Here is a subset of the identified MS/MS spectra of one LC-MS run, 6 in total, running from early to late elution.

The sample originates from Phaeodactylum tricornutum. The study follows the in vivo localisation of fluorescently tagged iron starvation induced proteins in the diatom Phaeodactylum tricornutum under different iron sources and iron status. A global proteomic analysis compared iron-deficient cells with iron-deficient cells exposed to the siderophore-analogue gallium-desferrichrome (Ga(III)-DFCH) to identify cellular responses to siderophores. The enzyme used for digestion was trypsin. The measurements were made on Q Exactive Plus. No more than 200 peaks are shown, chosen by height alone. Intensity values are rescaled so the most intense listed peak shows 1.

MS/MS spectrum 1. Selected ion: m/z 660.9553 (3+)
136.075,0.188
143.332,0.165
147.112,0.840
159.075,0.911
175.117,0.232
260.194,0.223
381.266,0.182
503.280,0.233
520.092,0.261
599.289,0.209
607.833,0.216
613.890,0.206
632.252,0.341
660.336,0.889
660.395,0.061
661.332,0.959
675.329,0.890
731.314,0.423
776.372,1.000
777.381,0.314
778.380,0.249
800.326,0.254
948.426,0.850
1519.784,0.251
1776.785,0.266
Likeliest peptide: DADKSDVSNTGDTGDNEIK
Reliability: very likely
Intensity explained: 64%
Bond coverage: 8 of 18
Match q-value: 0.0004
Precursor neutral mass: 1979.844 Da
Assignments: 776.37 y7 | 159.08 a2 | 675.33 y6 | 948.43 y9 | 147.11 y1 | 731.31 b7 | 632.25 b6 | 777.38 y7 13C | 1776.79 y17-H2O | 800.33 b8-H2O | 778.38 y7 13C2 | 503.28 y4 | 260.19 y2

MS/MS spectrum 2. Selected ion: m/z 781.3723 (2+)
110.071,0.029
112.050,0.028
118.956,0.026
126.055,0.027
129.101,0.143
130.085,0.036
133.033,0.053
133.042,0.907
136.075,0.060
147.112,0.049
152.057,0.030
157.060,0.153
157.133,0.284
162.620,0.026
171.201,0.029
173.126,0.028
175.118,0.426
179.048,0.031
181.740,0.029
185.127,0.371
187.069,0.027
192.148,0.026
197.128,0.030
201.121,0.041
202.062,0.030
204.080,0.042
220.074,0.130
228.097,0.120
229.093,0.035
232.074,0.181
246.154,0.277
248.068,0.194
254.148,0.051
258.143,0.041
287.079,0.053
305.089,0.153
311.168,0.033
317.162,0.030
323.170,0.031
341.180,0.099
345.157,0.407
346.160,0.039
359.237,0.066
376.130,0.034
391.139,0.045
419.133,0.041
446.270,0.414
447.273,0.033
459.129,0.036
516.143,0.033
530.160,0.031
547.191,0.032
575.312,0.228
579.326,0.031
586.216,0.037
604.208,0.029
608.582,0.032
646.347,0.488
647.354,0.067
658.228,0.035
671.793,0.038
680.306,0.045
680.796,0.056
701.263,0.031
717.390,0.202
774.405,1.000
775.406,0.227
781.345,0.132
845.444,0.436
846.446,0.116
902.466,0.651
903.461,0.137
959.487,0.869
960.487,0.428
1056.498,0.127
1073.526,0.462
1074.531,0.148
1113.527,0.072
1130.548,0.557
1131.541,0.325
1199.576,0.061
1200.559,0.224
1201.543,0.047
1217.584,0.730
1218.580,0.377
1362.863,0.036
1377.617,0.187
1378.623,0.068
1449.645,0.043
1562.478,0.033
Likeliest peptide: IAC[Carbamidomethyl]SGNGGAGAAESIAR
Reliability: near certain
Intensity explained: 84%
Bond coverage: 15 of 16
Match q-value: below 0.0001
Precursor neutral mass: 1560.730 Da
Assignments: 774.41 y8 | 133.04 imm C(cam) | 959.49 y11 | 1217.58 y14 | 902.47 y10 | 1130.55 y13 | 646.35 y6 | 1073.53 y12 | 845.44 y9 | 960.49 y11 13C | 175.12 y1 | 446.27 y4 | 345.16 b3 | 1218.58 y14 13C | 185.13 b2 | 157.13 a2 | 246.15 y2 | 575.31 y5 | 775.41 y8 13C | 1200.56 y14-NH3 | 717.39 y7 | 248.07 C[Carbamidomethyl]S internal | 1377.62 y15 | 232.07 AC[Carbamidomethyl] internal | 305.09 C[Carbamidomethyl]SG internal | 1074.53 y12 13C | 903.46 y10 13C | 220.07 C[Carbamidomethyl]S-CO internal | 1056.50 y12-NH3 | 846.45 y9 13C | 1113.53 y13-NH3 | 1378.62 y15 13C | 647.35 y6 13C | 359.24 y3 | 1199.58 y14-H2O | 680.80 y15-NH3 2+ | 287.08 C[Carbamidomethyl]SG-H2O internal | 680.31 y15-H2O 2+ | 204.08 AC[Carbamidomethyl]-CO internal | 201.12 SI internal | 419.13 C[Carbamidomethyl]SGN internal | 346.16 b3 13C | 229.09 GNG internal | 447.27 y4 13C | 317.16 a3 | 173.13 SI-CO internal

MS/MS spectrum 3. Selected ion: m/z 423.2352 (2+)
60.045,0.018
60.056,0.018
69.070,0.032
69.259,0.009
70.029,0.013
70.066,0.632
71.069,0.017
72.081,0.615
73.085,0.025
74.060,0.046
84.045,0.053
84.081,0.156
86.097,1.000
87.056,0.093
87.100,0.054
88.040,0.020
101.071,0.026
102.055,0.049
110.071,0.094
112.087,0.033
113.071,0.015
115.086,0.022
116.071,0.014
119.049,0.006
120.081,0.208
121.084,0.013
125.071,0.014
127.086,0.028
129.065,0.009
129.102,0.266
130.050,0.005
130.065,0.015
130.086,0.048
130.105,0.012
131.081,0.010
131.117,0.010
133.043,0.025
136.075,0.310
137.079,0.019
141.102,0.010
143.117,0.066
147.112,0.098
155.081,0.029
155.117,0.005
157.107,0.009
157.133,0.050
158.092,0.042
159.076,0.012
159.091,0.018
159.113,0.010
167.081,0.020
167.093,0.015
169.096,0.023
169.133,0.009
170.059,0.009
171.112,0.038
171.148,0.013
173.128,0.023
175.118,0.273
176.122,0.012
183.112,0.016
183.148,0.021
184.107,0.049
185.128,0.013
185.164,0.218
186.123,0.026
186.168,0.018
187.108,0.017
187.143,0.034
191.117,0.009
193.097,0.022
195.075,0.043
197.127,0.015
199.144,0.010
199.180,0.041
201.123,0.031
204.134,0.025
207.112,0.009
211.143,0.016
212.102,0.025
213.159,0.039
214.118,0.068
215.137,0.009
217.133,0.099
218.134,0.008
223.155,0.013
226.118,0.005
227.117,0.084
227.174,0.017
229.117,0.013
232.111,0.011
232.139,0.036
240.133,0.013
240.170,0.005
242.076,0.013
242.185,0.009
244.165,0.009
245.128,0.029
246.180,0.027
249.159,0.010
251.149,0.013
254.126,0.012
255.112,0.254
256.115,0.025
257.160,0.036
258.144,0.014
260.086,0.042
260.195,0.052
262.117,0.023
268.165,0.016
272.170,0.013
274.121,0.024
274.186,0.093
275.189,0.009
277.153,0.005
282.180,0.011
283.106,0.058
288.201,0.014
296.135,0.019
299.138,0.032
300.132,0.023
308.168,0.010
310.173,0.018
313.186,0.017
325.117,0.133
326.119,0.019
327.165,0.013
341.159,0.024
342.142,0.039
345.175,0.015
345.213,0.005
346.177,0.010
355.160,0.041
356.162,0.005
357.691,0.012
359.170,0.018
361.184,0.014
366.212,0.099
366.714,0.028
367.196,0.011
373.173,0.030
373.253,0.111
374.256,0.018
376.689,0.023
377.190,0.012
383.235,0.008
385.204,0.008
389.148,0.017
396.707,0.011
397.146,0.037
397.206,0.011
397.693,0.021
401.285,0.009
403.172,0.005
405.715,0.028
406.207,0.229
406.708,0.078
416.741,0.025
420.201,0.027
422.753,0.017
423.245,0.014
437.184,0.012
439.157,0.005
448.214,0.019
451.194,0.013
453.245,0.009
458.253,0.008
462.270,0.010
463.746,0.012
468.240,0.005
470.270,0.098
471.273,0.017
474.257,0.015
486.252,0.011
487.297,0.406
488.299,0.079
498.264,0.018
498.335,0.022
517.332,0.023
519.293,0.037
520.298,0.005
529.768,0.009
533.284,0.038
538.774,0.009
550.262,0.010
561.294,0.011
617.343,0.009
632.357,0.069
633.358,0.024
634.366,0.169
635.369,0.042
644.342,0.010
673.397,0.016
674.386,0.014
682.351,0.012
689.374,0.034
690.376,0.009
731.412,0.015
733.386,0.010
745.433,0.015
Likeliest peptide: NPFNVVR
Reliability: near certain
Intensity explained: 36%
Bond coverage: 6 of 6
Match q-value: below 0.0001
Precursor neutral mass: 844.456 Da
Assignments: 70.07 imm P | 72.08 imm V | 487.30 y4 | 175.12 y1 | 120.08 imm F | 634.37 y5 | 373.25 y3 | 366.21 y6 2+ | 470.27 y4-NH3 | 87.06 a1 | 274.19 y2 | 488.30 y4 13C | 184.11 a2 | 195.08 b2-NH3 | 158.09 y1-NH3 | 635.37 y5 13C | 342.14 b3-NH3 | 257.16 y2-NH3 | 112.09 imm R-NH3 | 366.71 y6 2+ 13C | 212.10 b2 | 73.09 imm V 13C | 341.16 b3-H2O | 359.17 b3 | 374.26 y3 13C | 313.19 NVV internal | 71.07 imm P 13C | 471.27 y4-NH3 13C | 731.41 y6 | 361.18 FNV internal | 121.08 imm F 13C | 176.12 y1 13C | 275.19 y2 13C | 157.11 y1-H2O | 617.34 y5-NH3

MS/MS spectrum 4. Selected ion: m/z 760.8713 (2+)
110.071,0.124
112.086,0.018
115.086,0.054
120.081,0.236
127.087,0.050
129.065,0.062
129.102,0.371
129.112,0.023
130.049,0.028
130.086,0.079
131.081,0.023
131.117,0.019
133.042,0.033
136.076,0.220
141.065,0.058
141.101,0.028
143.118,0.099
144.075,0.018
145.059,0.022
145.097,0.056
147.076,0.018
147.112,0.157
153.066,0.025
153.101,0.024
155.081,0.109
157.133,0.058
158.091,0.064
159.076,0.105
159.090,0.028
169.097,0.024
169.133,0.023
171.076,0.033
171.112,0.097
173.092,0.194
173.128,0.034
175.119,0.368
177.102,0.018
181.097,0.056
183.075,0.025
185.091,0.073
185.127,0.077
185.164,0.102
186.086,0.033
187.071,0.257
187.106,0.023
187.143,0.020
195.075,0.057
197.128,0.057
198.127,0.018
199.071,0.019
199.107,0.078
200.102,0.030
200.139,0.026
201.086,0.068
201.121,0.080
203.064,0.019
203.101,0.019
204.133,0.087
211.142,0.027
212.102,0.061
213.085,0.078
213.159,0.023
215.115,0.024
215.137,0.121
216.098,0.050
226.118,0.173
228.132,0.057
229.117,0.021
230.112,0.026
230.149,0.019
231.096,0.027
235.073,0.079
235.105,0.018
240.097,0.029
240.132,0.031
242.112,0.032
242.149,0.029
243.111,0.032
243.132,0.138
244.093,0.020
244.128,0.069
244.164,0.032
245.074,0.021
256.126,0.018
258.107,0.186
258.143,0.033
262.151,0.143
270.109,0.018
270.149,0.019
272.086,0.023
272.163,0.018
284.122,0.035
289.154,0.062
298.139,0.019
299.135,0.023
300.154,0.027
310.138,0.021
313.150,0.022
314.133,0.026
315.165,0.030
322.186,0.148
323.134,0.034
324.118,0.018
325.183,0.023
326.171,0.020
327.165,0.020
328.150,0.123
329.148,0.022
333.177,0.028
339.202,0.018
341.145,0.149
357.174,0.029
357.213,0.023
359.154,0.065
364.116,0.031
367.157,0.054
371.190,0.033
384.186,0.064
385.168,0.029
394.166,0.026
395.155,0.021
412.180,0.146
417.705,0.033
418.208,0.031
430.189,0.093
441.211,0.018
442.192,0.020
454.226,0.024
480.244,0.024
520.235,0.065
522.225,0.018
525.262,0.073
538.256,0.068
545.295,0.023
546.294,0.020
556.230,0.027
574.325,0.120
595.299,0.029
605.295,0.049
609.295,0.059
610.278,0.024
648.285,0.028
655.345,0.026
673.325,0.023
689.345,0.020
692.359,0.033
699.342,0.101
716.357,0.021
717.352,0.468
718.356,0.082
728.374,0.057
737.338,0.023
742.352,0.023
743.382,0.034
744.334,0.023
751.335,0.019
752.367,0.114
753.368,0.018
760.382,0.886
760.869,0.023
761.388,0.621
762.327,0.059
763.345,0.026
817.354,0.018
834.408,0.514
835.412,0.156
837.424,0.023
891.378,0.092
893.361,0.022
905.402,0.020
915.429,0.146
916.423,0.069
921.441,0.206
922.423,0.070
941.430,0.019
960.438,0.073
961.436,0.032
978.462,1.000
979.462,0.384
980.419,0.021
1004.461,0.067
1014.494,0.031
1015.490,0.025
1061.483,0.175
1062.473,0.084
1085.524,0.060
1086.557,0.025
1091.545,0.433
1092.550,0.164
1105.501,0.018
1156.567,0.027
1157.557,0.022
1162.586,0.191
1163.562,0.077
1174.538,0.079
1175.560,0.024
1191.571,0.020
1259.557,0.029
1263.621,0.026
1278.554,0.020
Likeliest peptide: GEATALGSPQASEFR
Reliability: near certain
Intensity explained: 45%
Bond coverage: 11 of 14
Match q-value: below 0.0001
Precursor neutral mass: 1519.728 Da
Assignments: 978.46 y9 | 834.41 y7 | 1091.55 y10 | 979.46 y9 13C | 175.12 y1 | 187.07 b2 | 120.08 imm F | 921.44 y8 | 173.09 AT internal | 1162.59 y11 | 258.11 b3 | 226.12 PQ internal | 1092.55 y10 13C | 835.41 y7 13C | 341.15 b4-H2O | 322.19 y2 | 412.18 b5-H2O | 752.37 prec-NH3 2+ | 155.08 AT-H2O internal | 159.08 a2 | 143.12 LG-CO internal | 171.11 LG internal | 430.19 b5 | 185.13 AL internal | 525.26 b6-H2O | 185.09 SP internal | 960.44 y9-H2O | 244.13 ATA internal | 538.26 y4 | 201.09 EA internal | 359.15 b4 | 384.19 SPQA internal | 158.09 y1-NH3 | 609.30 y5 | 157.13 AL-CO internal | 145.10 AT-CO internal | 417.71 y7 2+ | 258.14 LGS internal | 242.11 GSP internal | 961.44 y9-H2O 13C | 240.13 LGS-H2O internal | 418.21 y7 2+ 13C | 200.10 QA internal | 240.10 b3-H2O | 242.15 ALG internal | 1263.62 y12 | 230.11 a3 | 183.08 EA-H2O internal | 129.11 imm R | 760.87 prec 2+ | 357.21 ATAL internal | 145.06 GS internal | 313.15 SPQ internal | 112.09 imm R-NH3

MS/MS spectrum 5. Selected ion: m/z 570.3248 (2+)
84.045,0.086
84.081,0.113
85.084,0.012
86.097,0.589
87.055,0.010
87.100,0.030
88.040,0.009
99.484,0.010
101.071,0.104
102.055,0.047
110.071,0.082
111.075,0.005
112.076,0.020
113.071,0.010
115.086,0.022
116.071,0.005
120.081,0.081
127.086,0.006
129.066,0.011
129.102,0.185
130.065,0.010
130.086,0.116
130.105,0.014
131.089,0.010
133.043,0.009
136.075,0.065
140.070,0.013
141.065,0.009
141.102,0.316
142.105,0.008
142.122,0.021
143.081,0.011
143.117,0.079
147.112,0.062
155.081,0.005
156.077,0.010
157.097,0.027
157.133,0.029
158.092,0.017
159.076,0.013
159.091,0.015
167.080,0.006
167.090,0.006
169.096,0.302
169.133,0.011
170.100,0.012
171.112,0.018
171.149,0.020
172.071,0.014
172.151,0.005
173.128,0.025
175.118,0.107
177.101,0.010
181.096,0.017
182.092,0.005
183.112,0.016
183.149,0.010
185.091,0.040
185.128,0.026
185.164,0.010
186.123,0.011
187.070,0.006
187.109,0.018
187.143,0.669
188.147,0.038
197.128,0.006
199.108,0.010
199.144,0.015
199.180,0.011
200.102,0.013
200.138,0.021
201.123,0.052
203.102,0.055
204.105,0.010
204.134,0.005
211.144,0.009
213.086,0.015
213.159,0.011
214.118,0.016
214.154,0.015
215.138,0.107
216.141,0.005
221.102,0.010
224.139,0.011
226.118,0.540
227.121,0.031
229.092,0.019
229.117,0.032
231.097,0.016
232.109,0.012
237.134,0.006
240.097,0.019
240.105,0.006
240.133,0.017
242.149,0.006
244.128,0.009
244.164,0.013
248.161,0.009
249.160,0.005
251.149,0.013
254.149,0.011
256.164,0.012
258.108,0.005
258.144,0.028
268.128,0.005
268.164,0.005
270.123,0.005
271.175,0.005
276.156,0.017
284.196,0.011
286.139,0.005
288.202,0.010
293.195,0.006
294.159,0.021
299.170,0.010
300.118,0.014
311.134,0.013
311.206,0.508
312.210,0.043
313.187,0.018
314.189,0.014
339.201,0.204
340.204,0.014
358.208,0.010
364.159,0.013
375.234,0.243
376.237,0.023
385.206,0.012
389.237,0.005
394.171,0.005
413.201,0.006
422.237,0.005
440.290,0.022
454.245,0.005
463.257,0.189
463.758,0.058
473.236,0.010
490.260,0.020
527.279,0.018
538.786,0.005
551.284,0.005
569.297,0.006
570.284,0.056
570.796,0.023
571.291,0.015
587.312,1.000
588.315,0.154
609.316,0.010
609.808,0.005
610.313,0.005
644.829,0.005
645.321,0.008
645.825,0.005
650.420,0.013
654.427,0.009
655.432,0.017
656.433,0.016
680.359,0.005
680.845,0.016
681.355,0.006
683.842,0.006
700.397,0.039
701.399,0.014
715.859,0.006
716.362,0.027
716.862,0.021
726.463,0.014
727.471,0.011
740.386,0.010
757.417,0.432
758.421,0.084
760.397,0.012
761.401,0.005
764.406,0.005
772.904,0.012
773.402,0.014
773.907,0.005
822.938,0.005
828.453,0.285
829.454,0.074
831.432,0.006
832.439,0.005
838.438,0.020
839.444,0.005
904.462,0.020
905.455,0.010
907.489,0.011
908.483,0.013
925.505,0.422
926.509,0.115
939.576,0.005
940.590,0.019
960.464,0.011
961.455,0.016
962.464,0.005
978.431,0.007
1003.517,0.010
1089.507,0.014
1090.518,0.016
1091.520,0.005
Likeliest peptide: TIPAGIPDSLR
Reliability: near certain
Intensity explained: 69%
Bond coverage: 9 of 10
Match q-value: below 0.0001
Precursor neutral mass: 1138.635 Da
Assignments: 587.31 y5 | 187.14 a2 | 86.10 imm L/I | 226.12 PAG internal | 757.42 y7 | 925.51 y9 | 141.10 PA-CO internal | 169.10 PA internal | 828.45 y8 | 375.23 y3 | 339.20 IPAG internal | 463.26 y9 2+ | 588.32 y5 13C | 926.51 y9 13C | 175.12 y1 | 215.14 b2 | 101.07 AG-CO internal | 758.42 y7 13C | 143.12 GI-CO internal | 829.45 y8 13C | 463.76 y9 2+ 13C | 201.12 SL internal | 185.09 PD-CO internal | 700.40 y6 | 188.15 a2 13C | 227.12 PAG internal 13C | 87.10 imm L/I 13C | 173.13 SL-CO internal | 376.24 y3 13C | 294.16 y5 2+ | 490.26 y4 | 171.11 GI internal | 158.09 y1-NH3 | 183.11 SL-H2O internal | 213.09 PD internal | 701.40 y6 13C | 340.20 IPAG internal 13C | 300.12 PDS internal | 908.48 y9-NH3 | 170.10 PA internal 13C | 129.07 AG internal | 284.20 a3 | 907.49 y9-H2O | 473.24 y4-NH3 | 183.15 IP-CO internal | 740.39 y7-NH3 | 358.21 y3-NH3 | 288.20 y2 | 211.14 IP internal | 88.04 imm D | 142.11 PA-CO internal 13C | 413.20 IPDS internal | 242.15 AGI internal | 197.13 b2-H2O | 422.24 b5-H2O | 268.16 GIP internal | 271.18 y2-NH3 | 551.28 PAGIPD internal | 216.14 b2 13C

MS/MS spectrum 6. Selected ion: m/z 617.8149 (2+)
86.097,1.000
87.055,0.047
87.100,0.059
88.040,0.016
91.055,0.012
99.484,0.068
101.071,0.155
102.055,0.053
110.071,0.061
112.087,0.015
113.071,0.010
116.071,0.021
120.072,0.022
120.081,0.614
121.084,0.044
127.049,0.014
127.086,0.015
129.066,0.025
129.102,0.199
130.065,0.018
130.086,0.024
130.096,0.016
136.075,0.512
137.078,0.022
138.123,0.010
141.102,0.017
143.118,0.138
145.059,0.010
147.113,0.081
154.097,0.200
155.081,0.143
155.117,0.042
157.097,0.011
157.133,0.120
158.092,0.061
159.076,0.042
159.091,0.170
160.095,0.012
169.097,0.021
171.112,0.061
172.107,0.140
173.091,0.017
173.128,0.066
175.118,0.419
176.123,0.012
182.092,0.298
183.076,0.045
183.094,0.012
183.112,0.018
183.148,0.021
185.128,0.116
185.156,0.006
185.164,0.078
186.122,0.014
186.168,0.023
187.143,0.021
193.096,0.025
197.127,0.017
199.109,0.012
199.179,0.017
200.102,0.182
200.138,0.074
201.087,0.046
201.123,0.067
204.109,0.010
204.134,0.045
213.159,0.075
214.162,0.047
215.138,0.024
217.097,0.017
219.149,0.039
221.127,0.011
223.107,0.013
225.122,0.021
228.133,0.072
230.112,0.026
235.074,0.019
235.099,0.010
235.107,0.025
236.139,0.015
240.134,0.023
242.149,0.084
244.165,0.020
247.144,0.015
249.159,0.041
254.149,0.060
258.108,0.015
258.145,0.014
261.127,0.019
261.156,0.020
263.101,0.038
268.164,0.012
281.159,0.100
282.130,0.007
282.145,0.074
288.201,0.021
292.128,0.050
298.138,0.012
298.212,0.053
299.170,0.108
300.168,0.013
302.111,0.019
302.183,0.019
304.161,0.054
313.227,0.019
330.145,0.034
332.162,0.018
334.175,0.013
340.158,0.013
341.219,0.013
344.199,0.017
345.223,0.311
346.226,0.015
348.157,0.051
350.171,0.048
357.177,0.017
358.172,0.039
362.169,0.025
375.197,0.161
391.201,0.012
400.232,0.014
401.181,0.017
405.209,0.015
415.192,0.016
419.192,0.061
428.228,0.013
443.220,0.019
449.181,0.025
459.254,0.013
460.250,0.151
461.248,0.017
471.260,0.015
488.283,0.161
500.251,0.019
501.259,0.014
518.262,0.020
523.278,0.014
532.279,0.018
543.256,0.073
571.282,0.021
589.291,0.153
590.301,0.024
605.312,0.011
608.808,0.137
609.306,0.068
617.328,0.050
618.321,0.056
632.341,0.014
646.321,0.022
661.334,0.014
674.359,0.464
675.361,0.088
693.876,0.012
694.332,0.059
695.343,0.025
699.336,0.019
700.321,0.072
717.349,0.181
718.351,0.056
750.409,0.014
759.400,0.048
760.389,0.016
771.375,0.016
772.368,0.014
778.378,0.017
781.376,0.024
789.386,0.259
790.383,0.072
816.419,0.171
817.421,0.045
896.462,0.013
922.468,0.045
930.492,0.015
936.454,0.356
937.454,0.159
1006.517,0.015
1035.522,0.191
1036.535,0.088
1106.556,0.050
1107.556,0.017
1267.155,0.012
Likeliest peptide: QAVFDWLAER
Reliability: near certain
Intensity explained: 56%
Bond coverage: 9 of 9
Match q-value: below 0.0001
Precursor neutral mass: 1233.615 Da
Assignments: 86.10 imm L/I | 120.08 imm F | 674.36 y5 | 175.12 y1 | 936.45 y7 | 182.09 b2-H2O | 789.39 y6 | 1035.52 y8 | 200.10 b2 | 159.09 imm W | 488.28 y4 | 375.20 y3 | 937.45 y7 13C | 101.07 a1 | 172.11 a2 | 143.12 AV-CO internal | 608.81 prec-H2O 2+ | 157.13 LA-CO internal | 185.13 LA internal | 299.17 b3 | 281.16 b3-H2O | 675.36 y5 13C | 282.15 b3-NH3 | 543.26 b5-H2O | 790.38 y6 13C | 609.31 prec-H2O 2+ 13C | 171.11 AV internal | 158.09 y1-NH3 | 87.10 imm L/I 13C | 304.16 y2 | 102.06 imm E | 1106.56 y9 | 201.09 AE internal | 183.08 b2-NH3 | 121.08 imm F 13C | 358.17 y3-NH3 | 219.15 VF-CO internal | 263.10 FD internal | 235.11 FD-CO internal | 362.17 VFD internal | 449.18 FDW internal | 518.26 y8 2+ | 302.11 DW internal | 500.25 WLAE internal | 173.09 AE-CO internal | 1107.56 y9 13C | 771.38 y6-H2O | 88.04 imm D | 247.14 VF internal | 112.09 imm R-NH3 | 501.26 WLAE internal 13C | 428.23 b4-H2O | 300.17 WL internal | 183.09 b2-H2O 13C | 160.10 imm W 13C | 176.12 y1 13C